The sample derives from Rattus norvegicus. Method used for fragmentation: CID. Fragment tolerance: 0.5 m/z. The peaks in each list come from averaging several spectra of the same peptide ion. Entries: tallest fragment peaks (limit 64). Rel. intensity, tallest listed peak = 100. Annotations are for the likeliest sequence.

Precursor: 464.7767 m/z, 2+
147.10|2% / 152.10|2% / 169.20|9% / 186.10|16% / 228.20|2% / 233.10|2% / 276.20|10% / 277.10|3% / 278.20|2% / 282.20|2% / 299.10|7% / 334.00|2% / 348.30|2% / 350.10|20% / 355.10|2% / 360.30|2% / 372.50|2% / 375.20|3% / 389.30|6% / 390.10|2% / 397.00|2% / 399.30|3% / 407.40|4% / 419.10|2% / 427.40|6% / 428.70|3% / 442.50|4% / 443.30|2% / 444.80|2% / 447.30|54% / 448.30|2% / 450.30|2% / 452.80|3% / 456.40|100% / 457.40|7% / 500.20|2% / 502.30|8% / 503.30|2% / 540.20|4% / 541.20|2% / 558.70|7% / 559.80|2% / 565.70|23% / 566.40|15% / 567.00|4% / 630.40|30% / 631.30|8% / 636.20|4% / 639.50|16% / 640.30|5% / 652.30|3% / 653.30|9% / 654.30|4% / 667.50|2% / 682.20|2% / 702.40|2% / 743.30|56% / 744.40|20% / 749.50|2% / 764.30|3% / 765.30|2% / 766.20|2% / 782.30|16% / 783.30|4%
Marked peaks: 147.10 (y(1)); 276.20 (y(2)); 389.30 (y(3)); 502.30 (y(4)); 630.40 (y(5)); 743.30 (y(6)); 186.10 (b(2)); 299.10 (b(3)); 540.20 (b(5)); 653.30 (b(6)); 782.30 (b(7)); 169.20 (b(2)-NH3); 764.30 (b(7)-H2O); 390.10 (y(3)+i); 503.30 (y(4)+i); 541.20 (b(5)+i); 631.30 (y(5)+i); 654.30 (b(6)+i); 744.40 (y(6)+i); 783.30 (b(7)+i)
Assignment: GQLQILEK
Match probability: 0.99
PTMs: none
Intensity explained: 40%
Cleavages seen: 6 of 7
Source protein: Regulator of microtubule dynamics protein 2 (Rmdn2, Q498D5)
Protein positions: 71-78
Species: Rattus norvegicus
Order not shown by the fragments: G1-Q2